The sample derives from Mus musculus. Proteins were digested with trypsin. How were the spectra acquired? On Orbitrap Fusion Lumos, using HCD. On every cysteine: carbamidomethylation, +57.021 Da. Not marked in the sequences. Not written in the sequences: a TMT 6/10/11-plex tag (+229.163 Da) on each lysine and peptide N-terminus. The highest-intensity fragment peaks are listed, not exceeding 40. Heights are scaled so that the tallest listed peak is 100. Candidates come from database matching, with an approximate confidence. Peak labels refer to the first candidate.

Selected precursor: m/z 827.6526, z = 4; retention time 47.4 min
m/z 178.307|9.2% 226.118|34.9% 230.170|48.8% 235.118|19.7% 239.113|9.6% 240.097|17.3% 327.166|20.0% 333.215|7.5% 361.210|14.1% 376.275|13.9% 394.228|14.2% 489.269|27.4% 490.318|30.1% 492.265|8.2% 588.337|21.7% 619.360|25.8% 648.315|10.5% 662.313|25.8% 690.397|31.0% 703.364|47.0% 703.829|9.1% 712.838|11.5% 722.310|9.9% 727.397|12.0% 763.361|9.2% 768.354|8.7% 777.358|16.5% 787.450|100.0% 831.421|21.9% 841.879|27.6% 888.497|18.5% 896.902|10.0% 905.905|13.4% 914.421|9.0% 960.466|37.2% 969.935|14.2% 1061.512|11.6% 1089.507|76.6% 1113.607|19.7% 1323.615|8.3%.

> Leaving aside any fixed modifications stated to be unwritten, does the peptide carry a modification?
No modification to report.

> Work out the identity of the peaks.
- 376.275: y1
- 490.318: y2
- 619.360: y3
- 690.397: y4
- 787.450: y5
- 394.228: y5++
- 888.497: y6
- 1113.607: y8
- 1061.512: y16++
- 361.210: b1
- 489.269: b2
- 588.337: b3
- 703.364: b4
- 831.421: b5
- 960.466: b6
- 1089.507: b7
- 1323.615: b9
- 662.313: b9++
- 712.838: b10++
- 777.358: b11++
- 841.879: b12++
- 905.905: b13++
- 969.935: b14++
- 703.829: b10-H2O++
- 768.354: b11-H2O++
- 896.902: b13-H2O++
- 333.215: a1
- 226.118: int QP
- 235.118: int PH
- 239.113: int HT
- 327.166: int PQT
- 722.310: int PHTEEQ
- 230.170: tag ion

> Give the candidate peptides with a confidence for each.
1) MQVDQEEPHTEEQQQQPQTPAENK - near certain

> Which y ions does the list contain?
y1, y2, y3, y4, y5, y6, y8 and y16.

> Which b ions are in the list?
b1, b2, b3, b4, b5, b6, b7, b9, b10, b11, b12, b13 and b14.

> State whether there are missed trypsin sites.
None were missed.

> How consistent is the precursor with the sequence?
A theoretical m/z of 827.6530 puts the error at -0.5 ppm.